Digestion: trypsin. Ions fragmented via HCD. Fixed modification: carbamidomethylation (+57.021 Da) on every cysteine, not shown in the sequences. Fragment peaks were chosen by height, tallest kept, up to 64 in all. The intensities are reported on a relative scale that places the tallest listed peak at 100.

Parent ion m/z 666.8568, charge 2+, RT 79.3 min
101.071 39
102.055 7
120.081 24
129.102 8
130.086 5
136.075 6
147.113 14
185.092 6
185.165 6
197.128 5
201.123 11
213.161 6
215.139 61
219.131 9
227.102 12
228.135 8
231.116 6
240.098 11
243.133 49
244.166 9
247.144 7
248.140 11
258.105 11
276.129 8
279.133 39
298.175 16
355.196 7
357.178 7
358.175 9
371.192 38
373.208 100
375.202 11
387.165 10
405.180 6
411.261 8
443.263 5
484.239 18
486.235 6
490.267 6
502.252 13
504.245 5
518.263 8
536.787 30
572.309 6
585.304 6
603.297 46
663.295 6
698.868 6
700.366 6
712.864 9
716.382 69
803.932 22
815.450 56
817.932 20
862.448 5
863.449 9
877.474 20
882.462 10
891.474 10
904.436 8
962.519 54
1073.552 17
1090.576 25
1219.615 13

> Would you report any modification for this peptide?
None.

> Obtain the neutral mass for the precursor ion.
1331.699 Da. Working: subtract the proton mass 1.00728 from the m/z, then multiply by 2.

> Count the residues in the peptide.
It has 11 residues.

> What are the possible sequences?
IEQFVITEPEK
Posterior probability: 99%

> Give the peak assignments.
373.208 = y3, 716.382 = y6, 215.139 = a2, 815.450 = y7, 962.519 = y8, 243.133 = b2, 603.297 = y5, 101.071 = imm(Q), 371.192 = b3, 536.787 = y9-H2O++, 1090.576 = y9, 120.081 = imm(F), 484.239 = y4-H2O, 1073.552 = y9-NH3, 147.113 = y1, 1219.615 = y10, 502.252 = y4, 227.102 = internal-EP, 375.202 = internal-QFV, 129.102 = y1-H2O, 518.263 = b4, 102.055 = imm(E), 355.196 = y3-H2O, 247.144 = internal-FV, 185.165 = internal-VI-CO, 490.267 = a4, 213.161 = internal-VI, 504.245 = internal-EQFV, 130.086 = y1-NH3

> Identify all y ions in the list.
y1, y3, y4, y5, y6, y7, y8, y9 and y10.

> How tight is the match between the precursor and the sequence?
The deviation from the calculated m/z of 666.8559 is +1.3 ppm.

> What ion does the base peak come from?
It is y3 at m/z 373.208: the last 3 residues (PEK), charge 1+.

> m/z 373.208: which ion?
Ion y3 is the peak at m/z 373.208: the last 3 residues (PEK), charge 1+.